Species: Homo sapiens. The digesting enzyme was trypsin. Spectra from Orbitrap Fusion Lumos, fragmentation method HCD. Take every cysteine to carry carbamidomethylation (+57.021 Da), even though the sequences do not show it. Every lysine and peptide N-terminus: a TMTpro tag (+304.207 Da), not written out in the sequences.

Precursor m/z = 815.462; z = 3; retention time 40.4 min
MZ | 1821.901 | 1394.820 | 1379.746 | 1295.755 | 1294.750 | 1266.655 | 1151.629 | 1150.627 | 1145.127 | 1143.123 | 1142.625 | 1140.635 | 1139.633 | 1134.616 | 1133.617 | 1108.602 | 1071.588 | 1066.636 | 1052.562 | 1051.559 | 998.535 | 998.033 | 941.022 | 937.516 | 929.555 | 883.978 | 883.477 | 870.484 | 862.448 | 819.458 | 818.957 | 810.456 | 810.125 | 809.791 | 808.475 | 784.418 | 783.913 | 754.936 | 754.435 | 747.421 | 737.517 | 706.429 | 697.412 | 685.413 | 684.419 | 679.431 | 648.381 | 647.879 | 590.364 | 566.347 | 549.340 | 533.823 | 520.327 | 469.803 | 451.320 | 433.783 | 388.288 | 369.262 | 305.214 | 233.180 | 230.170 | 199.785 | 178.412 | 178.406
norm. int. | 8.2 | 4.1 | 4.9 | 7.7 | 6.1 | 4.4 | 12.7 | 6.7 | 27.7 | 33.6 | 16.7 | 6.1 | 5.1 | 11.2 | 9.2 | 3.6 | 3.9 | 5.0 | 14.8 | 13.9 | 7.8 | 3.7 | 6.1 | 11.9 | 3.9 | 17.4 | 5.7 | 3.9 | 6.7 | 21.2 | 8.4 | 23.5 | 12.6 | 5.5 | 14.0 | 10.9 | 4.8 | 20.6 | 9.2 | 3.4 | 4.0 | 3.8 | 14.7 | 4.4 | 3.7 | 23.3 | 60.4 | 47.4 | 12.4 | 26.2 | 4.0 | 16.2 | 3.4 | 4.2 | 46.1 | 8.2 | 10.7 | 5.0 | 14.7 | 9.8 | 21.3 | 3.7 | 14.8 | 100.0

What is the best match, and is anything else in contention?
KEAELDVNEELDK (0.99)

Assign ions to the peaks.
305.214	whole tag
369.262	b1^2
433.783	b2^2
451.320	y1
533.823	b4^2
566.347	y2
590.364	b5^2
647.879	b6^2
648.381	b6^2+i
679.431	y3
697.412	b7^2
737.517	b1
754.435	b8^2
808.475	y4
809.791	p-17^3
810.125	p-17^3+i
810.456	p-17^3+2i
818.957	b9^2
883.477	b10^2
937.516	y5
1051.559	y6
1052.562	y6+i
1066.636	b4
1150.627	y7
1294.750	b6
1295.755	b6+i

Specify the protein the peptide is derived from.
Platelet-activating factor acetylhydrolase IB subunit beta (PAFAH1B1, P43034), residues 33 to 45.

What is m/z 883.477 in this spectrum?
The signal at m/z 883.477 corresponds to b10^2, namely the first 10 residues (KEAELDVNEE), charge 2+.

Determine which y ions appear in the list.
y1, y2, y3, y4, y5, y6 and y7.

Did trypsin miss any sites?
1; cleavage was missed after K1.